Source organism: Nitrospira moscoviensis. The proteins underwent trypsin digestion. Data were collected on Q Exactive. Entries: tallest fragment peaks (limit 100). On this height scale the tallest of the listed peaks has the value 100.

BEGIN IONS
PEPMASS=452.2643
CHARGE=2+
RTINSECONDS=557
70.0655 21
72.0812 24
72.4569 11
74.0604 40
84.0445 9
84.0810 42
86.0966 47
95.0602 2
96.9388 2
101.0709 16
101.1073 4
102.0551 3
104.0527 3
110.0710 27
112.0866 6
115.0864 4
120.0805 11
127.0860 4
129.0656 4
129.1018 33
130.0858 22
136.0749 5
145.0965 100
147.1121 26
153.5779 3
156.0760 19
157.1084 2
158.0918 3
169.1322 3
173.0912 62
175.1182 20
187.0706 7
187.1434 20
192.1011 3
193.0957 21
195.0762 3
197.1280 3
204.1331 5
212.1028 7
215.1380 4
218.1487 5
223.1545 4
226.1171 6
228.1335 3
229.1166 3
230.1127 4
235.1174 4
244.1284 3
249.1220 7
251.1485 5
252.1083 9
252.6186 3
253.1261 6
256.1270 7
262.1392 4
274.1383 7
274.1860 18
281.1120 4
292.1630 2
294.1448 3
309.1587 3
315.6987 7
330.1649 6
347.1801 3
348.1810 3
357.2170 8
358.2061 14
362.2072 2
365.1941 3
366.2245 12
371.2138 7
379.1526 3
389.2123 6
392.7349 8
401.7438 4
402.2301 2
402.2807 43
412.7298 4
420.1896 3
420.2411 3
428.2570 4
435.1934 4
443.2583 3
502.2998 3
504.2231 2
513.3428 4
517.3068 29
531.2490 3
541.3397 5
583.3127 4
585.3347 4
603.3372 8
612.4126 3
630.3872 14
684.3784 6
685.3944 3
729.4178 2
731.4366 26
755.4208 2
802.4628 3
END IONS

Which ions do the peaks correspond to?
72.0812 = Imm-V, 74.0604 = a1, 84.0810 = Imm-K-NH3, 86.0966 = Imm-L/I, 101.1073 = Imm-K, 112.0866 = Imm-R-NH3, 129.1018 = y1-H2O, 130.0858 = y1-NH3, 145.0965 = a2, 147.1121 = y1, 173.0912 = b2, 187.1434 = int. TL-CO, 197.1280 = int. TL-H2O, 215.1380 = int. TL, 229.1166 = int. LD, 256.1270 = b3-H2O, 274.1383 = b3, 315.6987 = y5++, 330.1649 = int. TLD, 357.2170 = y6-H2O++, 366.2245 = y6++, 392.7349 = y7-H2O++, 401.7438 = y7++, 402.2807 = y3, 443.2583 = precursor-H2O++, 517.3068 = y4, 630.3872 = y5, 731.4366 = y6

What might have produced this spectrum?
TATLDVRK
ID confidence: 99%

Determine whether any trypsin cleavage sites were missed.
1, located after R7.

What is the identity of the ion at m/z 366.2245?
That's y6++ at m/z 366.2245, in other words the last 6 residues (TLDVRK), charge 2+.